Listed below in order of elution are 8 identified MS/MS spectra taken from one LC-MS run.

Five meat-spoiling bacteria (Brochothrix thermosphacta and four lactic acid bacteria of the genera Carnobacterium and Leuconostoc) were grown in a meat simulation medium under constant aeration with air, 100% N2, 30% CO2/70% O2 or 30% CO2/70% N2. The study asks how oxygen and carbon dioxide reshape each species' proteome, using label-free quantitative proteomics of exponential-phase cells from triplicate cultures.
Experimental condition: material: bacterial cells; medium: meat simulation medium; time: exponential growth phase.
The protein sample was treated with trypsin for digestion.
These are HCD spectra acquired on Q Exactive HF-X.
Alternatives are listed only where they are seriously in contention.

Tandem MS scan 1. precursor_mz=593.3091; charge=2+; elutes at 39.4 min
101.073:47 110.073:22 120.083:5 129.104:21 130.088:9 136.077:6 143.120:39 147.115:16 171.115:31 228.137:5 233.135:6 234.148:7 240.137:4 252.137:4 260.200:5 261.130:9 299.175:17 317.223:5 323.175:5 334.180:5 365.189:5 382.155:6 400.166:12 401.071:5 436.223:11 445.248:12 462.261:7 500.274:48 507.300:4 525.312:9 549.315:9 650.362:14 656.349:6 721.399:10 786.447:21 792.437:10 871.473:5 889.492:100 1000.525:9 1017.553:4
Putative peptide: DFHPNDSIIK
Estimated confidence: 90%
Next best: none
Backbone bonds with an ion: 3 of 9 | Residues the ladder does not order: D1-H3, P4-I8
Peak assignments: y1 at 147.115; y2 at 260.200; y7 at 786.447; b3 at 400.166; y1-H2O at 129.104; y1-NH3 at 130.088; b3-H2O at 382.155; imm H at 110.073; imm F at 120.083

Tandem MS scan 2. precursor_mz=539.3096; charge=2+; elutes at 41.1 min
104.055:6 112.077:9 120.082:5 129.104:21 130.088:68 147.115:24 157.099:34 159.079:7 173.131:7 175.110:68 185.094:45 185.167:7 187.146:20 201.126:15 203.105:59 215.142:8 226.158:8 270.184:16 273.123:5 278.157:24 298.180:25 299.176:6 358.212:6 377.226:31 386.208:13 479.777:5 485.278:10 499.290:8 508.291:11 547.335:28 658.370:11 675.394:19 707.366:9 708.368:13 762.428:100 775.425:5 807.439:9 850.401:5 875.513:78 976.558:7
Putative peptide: TTLSQGIVMK
Estimated confidence: 99%
Next best: none
Backbone bonds with an ion: 8 of 9 | Protein: Uncharacterized protein (KII88_00330, A0AB35FWB1) | Organism: Leuconostoc gelidum | Residues the ladder does not order: G6-I7
Peak assignments: y1 at 147.115; y2 at 278.157; y3 at 377.226; y5 at 547.335; y6 at 675.394; y7 at 762.428; y8 at 875.513; y9 at 976.558; b2 at 203.105; y1-H2O at 129.104; y1-NH3 at 130.088; y6-NH3 at 658.370; y9-H2O^2 at 479.777; b2-H2O at 185.094; b3-H2O at 298.180; a2 at 175.110; internal LS-CO at 173.131; internal TL-CO at 187.146; internal LS at 201.126; internal TL at 215.142; internal GIV at 270.184; internal SQG at 273.123; internal QGI at 299.176; internal LSQG at 386.208; imm M at 104.055

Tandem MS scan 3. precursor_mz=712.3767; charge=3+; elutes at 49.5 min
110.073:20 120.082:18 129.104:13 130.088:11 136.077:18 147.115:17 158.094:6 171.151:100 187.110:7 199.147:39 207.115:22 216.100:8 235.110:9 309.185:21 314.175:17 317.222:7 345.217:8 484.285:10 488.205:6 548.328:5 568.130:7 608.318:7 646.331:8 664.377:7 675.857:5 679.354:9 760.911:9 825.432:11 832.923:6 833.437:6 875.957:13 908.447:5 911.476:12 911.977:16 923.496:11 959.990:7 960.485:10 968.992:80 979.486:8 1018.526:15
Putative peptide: VVDATEAVKDKAEDAFEAVK
Estimated confidence: 99%
Next best: none
Backbone bonds with an ion: 12 of 19 | Residues the ladder does not order: A7-V8, K9-K11, E13-D14, A15-E17, A18-V19
Peak assignments: y1 at 147.115; y3 at 317.222; y6 at 664.377; y8 at 908.447; y9 at 979.486; y12^2 at 675.857; y14^2 at 760.911; y15^2 at 825.432; y16^2 at 875.957; y17^2 at 911.476; y18^2 at 968.992; y18^3 at 646.331; y19^2 at 1018.526; y19^3 at 679.354; b2 at 199.147; b3 at 314.175; y1-H2O at 129.104; y1-NH3 at 130.088; y18-H2O^2 at 959.990; y18-NH3^2 at 960.485; a2 at 171.151; imm F at 120.082; y17^2 13C at 911.977

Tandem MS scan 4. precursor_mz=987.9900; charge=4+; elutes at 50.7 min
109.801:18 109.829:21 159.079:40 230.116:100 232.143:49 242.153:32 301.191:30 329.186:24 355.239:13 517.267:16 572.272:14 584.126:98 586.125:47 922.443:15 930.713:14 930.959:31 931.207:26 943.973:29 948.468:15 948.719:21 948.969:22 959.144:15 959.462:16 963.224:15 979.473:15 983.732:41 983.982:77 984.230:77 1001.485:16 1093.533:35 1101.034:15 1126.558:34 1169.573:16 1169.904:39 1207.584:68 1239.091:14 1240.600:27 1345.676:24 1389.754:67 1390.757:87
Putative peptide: TGAVNEVTFRPGDKFEQADITTRPMSYLYAENDGR
Estimated confidence: 90%
Next best: none
Backbone bonds with an ion: 11 of 34 | Residues the ladder does not order: T1-G2, T8-K14, F15-E16, Q17-A18, I20-D33, G34-R35
Peak assignments: y2 at 232.143; y16^2 at 943.973; y17^2 at 1001.485; y19^2 at 1101.034; y21^2 at 1239.091; y28^3 at 1093.533; y29^3 at 1126.558; y30^3 at 1169.573; y31^3 at 1207.584; y32^3 at 1240.600; y32^4 at 930.713; y33^4 at 948.468; b2 at 159.079; b3 at 230.116; b4 at 329.186; b6 at 572.272; a4 at 301.191; p-NH3^4 at 983.732; y32^4 13C at 930.959; y32^4 13C2 at 931.207; y33^4 13C at 948.719; y33^4 13C2 at 948.969; p-NH3^4 13C at 983.982; p-NH3^4 13C2 at 984.230; y30^3 13C at 1169.904

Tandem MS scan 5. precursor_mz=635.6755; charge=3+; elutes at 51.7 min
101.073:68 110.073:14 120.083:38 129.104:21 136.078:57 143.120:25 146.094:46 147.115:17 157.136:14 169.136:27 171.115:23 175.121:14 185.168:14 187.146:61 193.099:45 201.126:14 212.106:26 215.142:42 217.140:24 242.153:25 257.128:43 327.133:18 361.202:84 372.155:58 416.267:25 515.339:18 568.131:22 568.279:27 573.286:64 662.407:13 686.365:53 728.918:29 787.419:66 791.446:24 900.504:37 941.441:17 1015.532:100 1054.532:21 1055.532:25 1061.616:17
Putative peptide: GYNNPNLAPDKLFNSIK
Estimated confidence: 90%
Next best: none
Backbone bonds with an ion: 4 of 16 | Residues the ladder does not order: G1-N4, P5-A8, D10-I16
Peak assignments: y1 at 147.115; y9 at 1061.616; y13^2 at 728.918; b9 at 941.441; y1-H2O at 129.104; a2 at 193.099; imm F at 120.083; imm Y at 136.078

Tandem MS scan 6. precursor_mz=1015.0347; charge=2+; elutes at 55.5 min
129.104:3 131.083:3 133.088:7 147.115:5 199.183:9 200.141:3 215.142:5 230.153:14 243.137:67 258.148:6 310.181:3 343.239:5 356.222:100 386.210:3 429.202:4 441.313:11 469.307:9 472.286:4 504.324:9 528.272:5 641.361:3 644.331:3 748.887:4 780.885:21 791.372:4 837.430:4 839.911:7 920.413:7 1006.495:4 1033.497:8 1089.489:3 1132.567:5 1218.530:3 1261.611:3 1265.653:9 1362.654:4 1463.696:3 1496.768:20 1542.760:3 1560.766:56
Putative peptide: IELIPTTEVIEM[Oxidation]GDEPVK
Estimated confidence: 99%
Next best: none
Backbone bonds with an ion: 14 of 17 | Residues the ladder does not order: I1-E2, G13-D14, P16-V17
Peak assignments: y1 at 147.115; y3 at 343.239; y4 at 472.286; y6 at 644.331; y7 at 791.372; y8 at 920.413; y9 at 1033.497; y10 at 1132.567; y11 at 1261.611; y12 at 1362.654; y13 at 1463.696; y14 at 1560.766; y14^2 at 780.885; y15^2 at 837.430; b2 at 243.137; b3 at 356.222; b4 at 469.307; y1-H2O at 129.104; y14-CH4SO at 1496.768; y14-H2O at 1542.760; y14-CH4SO^2 at 748.887; a2 at 215.142; a4 at 441.313; internal PTTE at 429.202; internal PTTEV at 528.272; internal PTTEVI at 641.361

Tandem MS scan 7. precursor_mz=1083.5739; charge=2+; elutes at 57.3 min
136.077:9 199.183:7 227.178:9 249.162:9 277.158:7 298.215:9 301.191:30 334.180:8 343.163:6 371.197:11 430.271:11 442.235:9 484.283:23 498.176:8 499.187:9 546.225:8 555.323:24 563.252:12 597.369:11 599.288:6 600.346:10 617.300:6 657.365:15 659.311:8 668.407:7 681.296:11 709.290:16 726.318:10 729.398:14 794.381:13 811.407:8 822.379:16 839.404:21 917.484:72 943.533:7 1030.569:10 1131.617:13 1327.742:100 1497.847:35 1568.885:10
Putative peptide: LYGYDNLPVTLPYGPTTPGK
Estimated confidence: 99%
Next best: none
Backbone bonds with an ion: 10 of 19 | Residues the ladder does not order: L1-Y2, Y4-N6, P8-V9, P12-Y13, P15-T17, P18-K20
Peak assignments: y3 at 301.191; y6 at 600.346; y7 at 657.365; y9 at 917.484; y10 at 1030.569; y11 at 1131.617; y13 at 1327.742; b2 at 277.158; b3 at 334.180; b6 at 726.318; b7 at 839.404; b6-NH3 at 709.290; b7-NH3 at 822.379; a2 at 249.162; a7 at 811.407; internal DNL at 343.163; internal YGYD at 499.187; internal PYGPTT at 617.300; imm Y at 136.077

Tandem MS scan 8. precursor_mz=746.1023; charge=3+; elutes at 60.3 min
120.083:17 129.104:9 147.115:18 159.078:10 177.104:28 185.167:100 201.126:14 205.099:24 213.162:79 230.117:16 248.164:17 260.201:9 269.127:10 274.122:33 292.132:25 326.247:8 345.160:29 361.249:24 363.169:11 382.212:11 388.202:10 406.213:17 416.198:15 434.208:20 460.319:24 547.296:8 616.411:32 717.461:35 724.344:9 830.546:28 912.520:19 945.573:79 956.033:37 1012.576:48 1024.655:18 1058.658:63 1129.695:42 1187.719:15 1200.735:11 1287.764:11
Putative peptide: VILSGGGTGGHIYPALALAEVIK
Estimated confidence: 90%
Next best: none
Backbone bonds with an ion: 7 of 22 | Residues the ladder does not order: V1-I2, G5-I12, P14-V21
Peak assignments: y1 at 147.115; y2 at 260.201; y10 at 1024.655; y11 at 1187.719; y19^2 at 912.520; y20^2 at 956.033; y21^2 at 1012.576; b2 at 213.162; b3 at 326.247; y1-H2O at 129.104; a2 at 185.167